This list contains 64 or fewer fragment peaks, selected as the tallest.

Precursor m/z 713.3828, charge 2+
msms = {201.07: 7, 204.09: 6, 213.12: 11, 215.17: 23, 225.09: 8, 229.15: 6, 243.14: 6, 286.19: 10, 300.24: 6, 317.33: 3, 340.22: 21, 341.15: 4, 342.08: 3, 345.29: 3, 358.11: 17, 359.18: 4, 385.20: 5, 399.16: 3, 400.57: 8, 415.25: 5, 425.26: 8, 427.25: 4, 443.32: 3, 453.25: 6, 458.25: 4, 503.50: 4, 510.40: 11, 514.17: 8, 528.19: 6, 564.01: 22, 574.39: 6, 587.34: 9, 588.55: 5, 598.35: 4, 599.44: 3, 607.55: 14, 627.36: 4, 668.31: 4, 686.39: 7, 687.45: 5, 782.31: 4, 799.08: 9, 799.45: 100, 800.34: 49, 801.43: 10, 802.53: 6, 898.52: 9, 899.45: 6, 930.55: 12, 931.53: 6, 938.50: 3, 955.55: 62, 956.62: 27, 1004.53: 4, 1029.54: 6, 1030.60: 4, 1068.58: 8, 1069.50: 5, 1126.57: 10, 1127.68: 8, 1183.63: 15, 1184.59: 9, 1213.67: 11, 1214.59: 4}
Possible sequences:
#1 EIDIGVPDEIGRL (confidence 99%)
Mods: none
Formula: C62H104N16O22
Theoretical neutral mass: 1424.7511 Da
Explained intensity: 60%
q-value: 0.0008
Neutral mass: 1424.751 Da
Order not fixed by the main ion series: E1-I2, P7-D8, G11-L13
Identified fragments: a2 = 215.17, b2-H2O = 225.09, b2 = 243.14, b3-H2O = 340.22, y3 = 345.29, b3 = 358.11, b3 isotope = 359.18, a4 = 443.32, b4-H2O = 453.25, y4 = 458.25, b5 = 528.19, y5 = 587.34, b6 = 627.36, y7-NH3 = 782.31, y7 = 799.45, y7 isotope = 800.34, y8 = 898.52, y8 isotope = 899.45, y9-NH3 = 938.50, y9 = 955.55, y9 isotope = 956.62, y10 = 1068.58, y10 isotope = 1069.50, y11 = 1183.63, y11 isotope = 1184.59

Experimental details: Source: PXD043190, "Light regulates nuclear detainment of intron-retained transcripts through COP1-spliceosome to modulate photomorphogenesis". Taxonomy: Arabidopsis thaliana. Conditions of this sample: genotype: DCS6 overexpression (YFP tag); treatment: immunoprecipitation bait DCS6 (YFP tag). Digestion was done with trypsin. MS/MS on Orbitrap Fusion, fragmentation by HCD. The fragment scans are low resolution (about ±0.5 m/z).